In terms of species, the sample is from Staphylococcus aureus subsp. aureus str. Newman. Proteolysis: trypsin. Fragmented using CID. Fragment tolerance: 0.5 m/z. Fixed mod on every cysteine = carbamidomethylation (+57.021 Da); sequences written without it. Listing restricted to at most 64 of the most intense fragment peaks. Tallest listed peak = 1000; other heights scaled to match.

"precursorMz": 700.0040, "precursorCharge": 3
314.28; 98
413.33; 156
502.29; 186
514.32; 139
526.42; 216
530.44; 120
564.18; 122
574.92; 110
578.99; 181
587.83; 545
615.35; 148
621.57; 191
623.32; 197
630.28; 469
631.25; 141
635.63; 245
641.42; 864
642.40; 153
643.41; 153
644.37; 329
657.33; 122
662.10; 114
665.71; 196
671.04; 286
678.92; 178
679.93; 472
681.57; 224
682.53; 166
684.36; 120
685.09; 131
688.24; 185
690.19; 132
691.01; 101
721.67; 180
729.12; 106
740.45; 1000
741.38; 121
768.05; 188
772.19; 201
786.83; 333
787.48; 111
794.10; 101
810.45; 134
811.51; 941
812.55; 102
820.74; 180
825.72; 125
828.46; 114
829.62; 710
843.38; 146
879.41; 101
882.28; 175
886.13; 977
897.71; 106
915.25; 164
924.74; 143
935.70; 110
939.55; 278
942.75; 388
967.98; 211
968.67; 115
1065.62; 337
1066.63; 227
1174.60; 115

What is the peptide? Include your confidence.
1. YGNNDDR[+10.0083]VDDIAVDLVER[+10.0083] (almost certain)

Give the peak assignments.
- y(2), 314.28
- y(3), 413.33
- y(4), 526.42
- y(5), 641.42
- y(6), 740.45
- y(7), 811.51
- y(8), 924.74
- y(13)(2+), 768.05
- y(14)(2+), 825.72
- y(16)(2+), 939.55
- y(17)(2+), 967.98
- b(5), 564.18
- b(9)(2+), 530.44
- b(10), 1174.60
- b(10)(2+), 587.83
- b(11)(2+), 644.37
- b(12)(2+), 679.93
- b(14)(2+), 786.83
- b(15)(2+), 843.38
- b(7)-NH3, 828.46
- y(5) 13C, 642.40
- y(6) 13C, 741.38
- y(7) 13C, 812.55

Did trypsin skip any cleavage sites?
Zero.

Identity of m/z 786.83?
Ion: b(14)(2+). m/z: 786.83. Corresponds to the first 14 residues (YGNNDDRVDDIAVD), charge 2+.

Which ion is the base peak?
For m/z 740.45, the assignment is y(6): the last 6 residues (VDLVER), charge 1+.